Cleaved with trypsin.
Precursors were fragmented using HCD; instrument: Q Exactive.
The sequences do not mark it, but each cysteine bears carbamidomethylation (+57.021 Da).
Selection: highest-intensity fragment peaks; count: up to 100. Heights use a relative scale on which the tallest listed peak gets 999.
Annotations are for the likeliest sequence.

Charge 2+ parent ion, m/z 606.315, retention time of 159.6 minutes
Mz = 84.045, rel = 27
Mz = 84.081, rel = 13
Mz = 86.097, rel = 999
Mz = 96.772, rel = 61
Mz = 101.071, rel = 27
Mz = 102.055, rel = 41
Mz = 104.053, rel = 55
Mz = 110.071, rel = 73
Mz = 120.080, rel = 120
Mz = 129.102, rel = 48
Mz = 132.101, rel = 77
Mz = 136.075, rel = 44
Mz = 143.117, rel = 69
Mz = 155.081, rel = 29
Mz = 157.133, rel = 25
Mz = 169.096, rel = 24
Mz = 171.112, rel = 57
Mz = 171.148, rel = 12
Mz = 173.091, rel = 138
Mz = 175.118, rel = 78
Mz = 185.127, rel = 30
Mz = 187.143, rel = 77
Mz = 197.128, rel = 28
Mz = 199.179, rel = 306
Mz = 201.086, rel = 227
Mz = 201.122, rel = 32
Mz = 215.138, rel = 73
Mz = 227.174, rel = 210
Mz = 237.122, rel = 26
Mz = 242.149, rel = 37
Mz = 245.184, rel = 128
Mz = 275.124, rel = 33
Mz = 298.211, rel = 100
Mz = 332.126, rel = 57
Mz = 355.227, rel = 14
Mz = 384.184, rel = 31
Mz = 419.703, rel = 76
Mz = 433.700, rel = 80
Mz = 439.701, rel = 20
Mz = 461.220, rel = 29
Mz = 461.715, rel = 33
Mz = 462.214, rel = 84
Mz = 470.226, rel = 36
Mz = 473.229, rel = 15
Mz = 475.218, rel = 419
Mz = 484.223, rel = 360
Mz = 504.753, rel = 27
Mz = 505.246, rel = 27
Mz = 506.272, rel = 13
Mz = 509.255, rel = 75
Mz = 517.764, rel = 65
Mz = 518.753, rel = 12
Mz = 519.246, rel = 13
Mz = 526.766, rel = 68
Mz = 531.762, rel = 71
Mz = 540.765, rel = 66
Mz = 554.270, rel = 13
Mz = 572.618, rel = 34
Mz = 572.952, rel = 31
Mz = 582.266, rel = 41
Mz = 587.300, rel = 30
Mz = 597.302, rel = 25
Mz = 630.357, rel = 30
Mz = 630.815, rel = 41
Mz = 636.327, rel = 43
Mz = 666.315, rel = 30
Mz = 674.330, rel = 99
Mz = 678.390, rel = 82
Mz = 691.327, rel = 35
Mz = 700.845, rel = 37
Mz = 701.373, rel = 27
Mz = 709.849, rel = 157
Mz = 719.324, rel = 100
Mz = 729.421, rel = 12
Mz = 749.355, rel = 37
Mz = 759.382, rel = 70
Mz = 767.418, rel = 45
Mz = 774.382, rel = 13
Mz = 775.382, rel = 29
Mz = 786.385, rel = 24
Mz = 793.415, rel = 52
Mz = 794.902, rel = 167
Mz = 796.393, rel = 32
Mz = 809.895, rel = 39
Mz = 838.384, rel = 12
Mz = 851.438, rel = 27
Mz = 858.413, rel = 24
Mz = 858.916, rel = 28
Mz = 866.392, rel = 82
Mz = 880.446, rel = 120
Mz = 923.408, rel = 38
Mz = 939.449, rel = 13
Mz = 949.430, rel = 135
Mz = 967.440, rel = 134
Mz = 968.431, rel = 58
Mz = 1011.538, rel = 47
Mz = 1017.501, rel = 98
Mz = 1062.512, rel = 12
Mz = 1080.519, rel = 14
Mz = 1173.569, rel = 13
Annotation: immonium E-18 at 84.045, immonium L/I at 86.097, immonium E at 102.055, immonium M at 104.053, immonium H at 110.071, immonium F at 120.080, y1 at 132.101, a2 at 173.091, int(TI-28) at 187.143, int(TI-18) at 197.128, b2 at 201.086, int(TI) at 215.138, y2-18 at 227.174, y2 at 245.184, int(HH) at 275.124, b3 at 332.126, b7^2 at 433.700, b8-18^2 at 475.218, b8^2 at 484.223, y8^2 at 506.272, int(MLHH) at 519.246, b9-18^2 at 531.762, b9^2 at 540.765, a5 at 554.270, b5 at 582.266, precursor-18^2 at 597.302, y5 at 630.357, a6 at 691.327, b6 at 719.324, y6 at 767.418, b7 at 866.392, a8 at 939.449, b8-18 at 949.430, b8 at 967.440, y8 at 1011.538, b9-18 at 1062.512, b9 at 1080.519
Putative peptide: AEMLHHFTIL
Conf.: 99%
Modified residues: none | Intensity explained: 57% | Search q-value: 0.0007 | Neutral mass: 1210.615 Da | Order not shown by the fragments: A1-E2